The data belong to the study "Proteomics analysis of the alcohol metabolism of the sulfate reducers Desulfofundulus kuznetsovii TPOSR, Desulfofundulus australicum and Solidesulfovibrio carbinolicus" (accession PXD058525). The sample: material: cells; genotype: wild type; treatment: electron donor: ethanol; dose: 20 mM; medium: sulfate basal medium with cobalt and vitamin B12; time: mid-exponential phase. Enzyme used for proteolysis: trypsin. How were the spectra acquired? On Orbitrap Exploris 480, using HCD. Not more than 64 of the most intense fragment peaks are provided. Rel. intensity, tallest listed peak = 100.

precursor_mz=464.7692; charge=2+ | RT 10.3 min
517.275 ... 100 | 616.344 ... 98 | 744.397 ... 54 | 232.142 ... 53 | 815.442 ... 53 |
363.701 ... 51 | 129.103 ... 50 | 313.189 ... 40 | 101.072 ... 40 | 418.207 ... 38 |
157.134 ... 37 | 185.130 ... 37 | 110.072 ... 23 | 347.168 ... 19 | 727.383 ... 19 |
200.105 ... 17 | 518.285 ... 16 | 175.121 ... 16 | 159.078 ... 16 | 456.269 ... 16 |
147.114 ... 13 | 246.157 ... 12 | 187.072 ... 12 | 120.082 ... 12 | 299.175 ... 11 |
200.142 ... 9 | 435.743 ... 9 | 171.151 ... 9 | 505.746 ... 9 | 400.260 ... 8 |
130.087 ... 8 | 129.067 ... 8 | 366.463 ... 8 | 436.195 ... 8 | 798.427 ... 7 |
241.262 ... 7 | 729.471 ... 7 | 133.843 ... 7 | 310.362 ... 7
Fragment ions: 175.121 is y1, 232.142 is y2, 347.168 is y3, 418.207 is y4, 517.275 is y5, 616.344 is y6, 744.397 is y7, 815.442 is y8, 185.130 is b2, 313.189 is b3, 727.383 is y7-NH3, 363.701 is y7-H2O 2+, 157.134 is a2, 159.078 is int(AD-CO), 187.072 is int(AD), 200.105 is int(AQ), 299.175 is int(AQV), 101.072 is imm(Q)
Sequences that fit:
  IAQVVADGR, 0.99
Calculated mass: 927.5138 Da
Precursor mass error: +10.8 ppm
Matched intensity: 74%
Backbone bonds with an ion: 8 of 8
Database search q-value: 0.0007
Residues whose order the peaks leave open: none